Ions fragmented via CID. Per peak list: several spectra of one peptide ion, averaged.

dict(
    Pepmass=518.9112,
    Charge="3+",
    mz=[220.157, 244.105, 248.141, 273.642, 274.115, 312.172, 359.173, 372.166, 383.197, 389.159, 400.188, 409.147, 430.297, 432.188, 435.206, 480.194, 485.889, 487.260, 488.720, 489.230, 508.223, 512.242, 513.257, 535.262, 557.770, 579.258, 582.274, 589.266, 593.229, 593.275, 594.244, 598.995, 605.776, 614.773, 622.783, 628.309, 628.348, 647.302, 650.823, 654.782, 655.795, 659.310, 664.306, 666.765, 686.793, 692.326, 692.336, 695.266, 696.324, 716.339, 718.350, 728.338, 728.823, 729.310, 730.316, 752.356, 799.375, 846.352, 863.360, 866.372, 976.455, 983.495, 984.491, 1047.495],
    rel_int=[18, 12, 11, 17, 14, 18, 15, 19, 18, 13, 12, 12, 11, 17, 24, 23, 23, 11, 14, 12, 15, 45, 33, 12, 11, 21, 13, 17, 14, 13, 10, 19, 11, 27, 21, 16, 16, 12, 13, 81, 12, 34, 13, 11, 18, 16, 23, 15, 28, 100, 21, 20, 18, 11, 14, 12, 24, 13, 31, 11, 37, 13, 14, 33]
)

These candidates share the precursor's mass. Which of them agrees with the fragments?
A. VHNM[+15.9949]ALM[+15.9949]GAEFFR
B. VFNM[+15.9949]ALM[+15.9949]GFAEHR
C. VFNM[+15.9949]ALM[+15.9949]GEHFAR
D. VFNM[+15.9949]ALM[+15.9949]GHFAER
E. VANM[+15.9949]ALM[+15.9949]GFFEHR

Option B. The b and y ion matches total 1 for A, 14 for B, 12 for C, 12 for D and 3 for E.

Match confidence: 99%
Ion assignments: 312.172 [y2], 400.188 [y7-CH4SO(2+)], 409.147 [FNM[+15.9949] internal], 432.188 [y7(2+)], 485.889 [y12(3+)], 488.720 [y8(2+)], 489.230 [y8(2+) iso1], 508.223 [b4], 512.242 [y4], 579.258 [b5], 589.266 [y10-NH3(2+)], 622.783 [y11-CH4SO(2+)], 654.782 [y11(2+)], 659.310 [y5], 692.336 [b6], 696.324 [y12-CH4SO(2+)], 716.339 [y6], 728.338 [y12(2+)], 799.375 [y7-CH4SO], 846.352 [y7-NH3], 863.360 [y7], 976.455 [y8], 983.495 [y9-CH4SO], 984.491 [y9-CH4SO iso1], 1047.495 [y9]